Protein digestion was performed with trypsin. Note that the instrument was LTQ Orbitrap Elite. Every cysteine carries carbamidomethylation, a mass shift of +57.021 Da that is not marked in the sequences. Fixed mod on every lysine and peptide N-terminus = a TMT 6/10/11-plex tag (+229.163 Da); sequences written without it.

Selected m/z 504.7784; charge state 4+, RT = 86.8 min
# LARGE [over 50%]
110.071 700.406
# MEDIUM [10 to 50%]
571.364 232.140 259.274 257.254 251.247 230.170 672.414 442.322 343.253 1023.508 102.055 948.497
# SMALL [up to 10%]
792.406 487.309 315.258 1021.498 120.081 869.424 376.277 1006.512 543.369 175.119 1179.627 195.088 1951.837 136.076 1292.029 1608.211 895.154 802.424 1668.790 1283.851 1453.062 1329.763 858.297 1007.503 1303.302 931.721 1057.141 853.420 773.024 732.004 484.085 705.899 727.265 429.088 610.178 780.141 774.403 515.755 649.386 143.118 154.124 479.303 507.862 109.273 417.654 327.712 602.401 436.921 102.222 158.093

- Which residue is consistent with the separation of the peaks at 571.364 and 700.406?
  The spacing of 129.042 matches glutamate (E), whose residue mass is 129.043.

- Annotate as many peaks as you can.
  immonium E at 102.06, immonium H at 110.07, immonium F at 120.08, y1-NH3 at 158.09, y1 at 175.12, HG internal at 195.09, tag ion at 230.17, y2 at 232.14, a1 at 315.26, b1 at 343.25, b2 at 442.32, a3 at 543.37, b3 at 571.36, a4 at 672.41, b4 at 700.41, y5-NH3 at 802.42, y7-NH3 at 1006.51, y9 at 1179.63

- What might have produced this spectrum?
  1. IVEEHGVGFDKDGR (99%)

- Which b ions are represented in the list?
  b1, b2, b3 and b4.

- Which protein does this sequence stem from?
  Thioredoxin domain-containing protein (MGAL_10B068796, A0A8B6HM16), residues 816 to 829.

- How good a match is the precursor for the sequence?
  The theoretical value, m/z 504.7783, yields a relative error of +0.2 ppm.